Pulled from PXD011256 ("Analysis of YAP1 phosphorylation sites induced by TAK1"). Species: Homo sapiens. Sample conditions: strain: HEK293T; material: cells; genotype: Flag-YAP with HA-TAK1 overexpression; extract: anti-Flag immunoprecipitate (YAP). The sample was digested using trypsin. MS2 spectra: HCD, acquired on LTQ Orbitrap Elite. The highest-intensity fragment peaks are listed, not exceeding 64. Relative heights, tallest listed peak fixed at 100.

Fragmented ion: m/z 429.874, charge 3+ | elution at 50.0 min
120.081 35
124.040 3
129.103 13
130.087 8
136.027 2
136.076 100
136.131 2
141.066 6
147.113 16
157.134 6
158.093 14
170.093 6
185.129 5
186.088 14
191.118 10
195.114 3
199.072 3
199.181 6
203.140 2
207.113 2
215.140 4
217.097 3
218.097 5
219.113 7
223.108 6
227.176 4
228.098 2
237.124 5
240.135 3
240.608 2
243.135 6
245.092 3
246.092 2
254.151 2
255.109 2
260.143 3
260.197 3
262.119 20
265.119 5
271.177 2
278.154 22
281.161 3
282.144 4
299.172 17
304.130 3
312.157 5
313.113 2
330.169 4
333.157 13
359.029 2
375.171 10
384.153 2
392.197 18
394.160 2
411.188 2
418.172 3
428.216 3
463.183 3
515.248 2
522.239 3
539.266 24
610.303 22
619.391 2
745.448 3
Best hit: NALESYAFNMK
ID confidence: 99%
Calculated monoisotopic mass: 1286.5965 Da; Explained intensity: 81%; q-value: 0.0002; Neutral mass: 1286.600 Da
Ion assignments:
m/z 147.113: y1
m/z 278.154: y2
m/z 392.197: y3
m/z 539.266: y4
m/z 610.303: y5
m/z 186.088: b2
m/z 299.172: b3
m/z 428.216: b4
m/z 515.248: b5
m/z 129.103: y1-H2O
m/z 130.087: y1-NH3
m/z 260.143: y2-H2O
m/z 375.171: y3-NH3
m/z 522.239: y4-NH3
m/z 281.161: b3-H2O
m/z 282.144: b3-NH3
m/z 411.188: b4-NH3
m/z 158.093: a2
m/z 271.177: a3
m/z 157.134: AL-CO internal
m/z 185.129: AL internal
m/z 191.118: AF-CO internal
m/z 215.140: LE-CO internal
m/z 218.097: NM-CO internal
m/z 219.113: AF internal
m/z 243.135: LE internal
m/z 246.092: NM internal
m/z 262.119: FN internal
m/z 312.157: LES-H2O internal
m/z 330.169: LES internal
m/z 333.157: AFN internal
m/z 120.081: imm(F)
m/z 136.076: imm(Y)